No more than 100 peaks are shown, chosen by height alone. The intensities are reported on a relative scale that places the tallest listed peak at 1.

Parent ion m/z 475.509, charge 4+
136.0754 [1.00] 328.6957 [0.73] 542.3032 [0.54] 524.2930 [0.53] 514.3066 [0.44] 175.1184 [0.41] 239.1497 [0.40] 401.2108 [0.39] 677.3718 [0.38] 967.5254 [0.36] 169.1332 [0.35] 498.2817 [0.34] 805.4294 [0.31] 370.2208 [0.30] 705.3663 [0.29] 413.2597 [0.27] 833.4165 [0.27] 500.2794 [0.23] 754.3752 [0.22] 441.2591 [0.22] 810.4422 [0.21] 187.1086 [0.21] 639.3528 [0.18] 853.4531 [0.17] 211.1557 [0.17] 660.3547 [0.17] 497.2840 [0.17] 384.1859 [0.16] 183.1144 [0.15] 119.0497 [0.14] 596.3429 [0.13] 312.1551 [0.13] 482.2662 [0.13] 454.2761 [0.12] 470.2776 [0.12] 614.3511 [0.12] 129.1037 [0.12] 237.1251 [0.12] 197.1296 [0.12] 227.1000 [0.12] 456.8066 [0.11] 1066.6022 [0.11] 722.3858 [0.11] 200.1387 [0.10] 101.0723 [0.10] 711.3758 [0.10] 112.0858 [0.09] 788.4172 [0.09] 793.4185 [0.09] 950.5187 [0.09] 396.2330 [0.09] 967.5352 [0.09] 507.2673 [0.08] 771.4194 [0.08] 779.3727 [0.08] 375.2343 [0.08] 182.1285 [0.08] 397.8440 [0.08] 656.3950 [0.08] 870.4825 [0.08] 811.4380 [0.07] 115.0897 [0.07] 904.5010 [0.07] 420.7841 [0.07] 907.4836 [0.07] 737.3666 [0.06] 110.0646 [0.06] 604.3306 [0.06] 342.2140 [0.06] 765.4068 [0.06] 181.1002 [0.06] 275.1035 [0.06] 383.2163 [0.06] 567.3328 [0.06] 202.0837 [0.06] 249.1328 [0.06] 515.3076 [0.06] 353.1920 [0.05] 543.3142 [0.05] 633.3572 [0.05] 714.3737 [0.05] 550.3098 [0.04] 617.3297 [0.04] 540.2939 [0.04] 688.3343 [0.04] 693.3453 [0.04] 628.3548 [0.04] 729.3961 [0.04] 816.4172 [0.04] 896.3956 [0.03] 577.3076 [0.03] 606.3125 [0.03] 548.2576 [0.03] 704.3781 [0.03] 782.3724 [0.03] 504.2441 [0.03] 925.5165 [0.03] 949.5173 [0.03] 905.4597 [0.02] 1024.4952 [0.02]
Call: RVGGATYQVPVDVRPER
Est. probability: 99%
Molecular formula: C82H135N27O25; Calculated monoisotopic mass: 1898.0122 Da; Matched intensity: 58%; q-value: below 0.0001; Protein's organism: Corynebacterium glutamicum; Precursor neutral mass: 1898.007 Da
Annotation:
* 101.0723 = Imm-Q
* 112.0858 = Imm-R-NH3
* 136.0754 = Imm-Y
* 169.1332 = internal VP-CO
* 175.1184 = y1
* 197.1296 = internal VP
* 239.1497 = b2-NH3
* 312.1551 = internal PVD
* 328.6957 = y5++
* 353.1920 = b7++
* 370.2208 = b4
* 384.1859 = y3-NH3
* 401.2108 = y3
* 413.2597 = a5
* 441.2591 = b5
* 500.2794 = b14+++
* 524.2930 = b6-H2O
* 540.2939 = y4-NH3
* 542.3032 = b6
* 639.3528 = y5-NH3
* 656.3950 = y5
* 677.3718 = a7
* 688.3343 = b7-NH3
* 705.3663 = b7
* 754.3752 = y6-NH3
* 765.4068 = y13++
* 771.4194 = y6
* 805.4294 = a8
* 816.4172 = b8-NH3
* 833.4165 = b8
* 853.4531 = y7-NH3
* 870.4825 = y7
* 949.5173 = y8-H2O
* 950.5187 = y8-NH3
* 967.5352 = y8
* 1066.6022 = y9

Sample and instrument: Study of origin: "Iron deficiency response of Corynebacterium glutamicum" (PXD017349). Taxon: Corynebacterium glutamicum ATCC 13032. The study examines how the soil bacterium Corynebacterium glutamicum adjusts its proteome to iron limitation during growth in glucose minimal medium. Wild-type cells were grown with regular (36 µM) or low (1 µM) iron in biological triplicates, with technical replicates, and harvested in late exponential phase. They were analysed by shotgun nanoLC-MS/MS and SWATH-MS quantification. The sample: strain: ATCC 13032; genotype: wild type; material: cells; medium: glucose minimal medium; time: late exponential phase; treatment: regular iron; dose: 36 µM iron. Enzyme: trypsin. Spectra from TripleTOF 6600.